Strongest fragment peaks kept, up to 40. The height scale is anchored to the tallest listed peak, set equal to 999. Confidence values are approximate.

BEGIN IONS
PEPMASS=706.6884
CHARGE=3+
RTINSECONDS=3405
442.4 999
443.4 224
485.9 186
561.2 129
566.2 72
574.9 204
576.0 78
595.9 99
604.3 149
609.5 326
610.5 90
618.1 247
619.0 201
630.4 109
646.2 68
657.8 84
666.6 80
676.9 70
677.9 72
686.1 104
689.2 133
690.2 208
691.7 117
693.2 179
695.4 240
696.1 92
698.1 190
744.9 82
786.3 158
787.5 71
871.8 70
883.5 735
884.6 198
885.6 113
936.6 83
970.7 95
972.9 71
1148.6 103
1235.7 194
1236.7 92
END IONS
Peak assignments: 630.4 y5, 883.5 y8 +PGV, 442.4 y8^2, 970.7 y9 +S, 485.9 y9^2, 686.1 y13^2, 936.6 y17^2, 1148.6 b10, 574.9 b10^2, 1235.7 b11 +S, 695.4 b13^2 +PG, 744.9 b14^2 +V, 972.9 b18^2, 676.9 y13-H2O^2, 787.5 b7-H2O, 609.5 b11-H2O^2, 657.8 y12^2 or b12-H2O^2, 884.6 y8 13C, 1236.7 b11 13C
Likeliest peptide: VFTREN[Deamidated]GDDLSPGVNELVR, 0.80

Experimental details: Species of origin: Clostridioides difficile 050-P50-2011. Sample details: material: cells (cytoplasmic proteome); genotype: wild type; treatment: low iron; dose: 0.2 µM iron; time: exponential growth phase; medium: Clostridium difficile minimal medium (CDMM). Digestion: trypsin. Which instrument and fragmentation? LTQ Orbitrap Elite and CID. The fragment scans are low resolution (about ±0.5 m/z).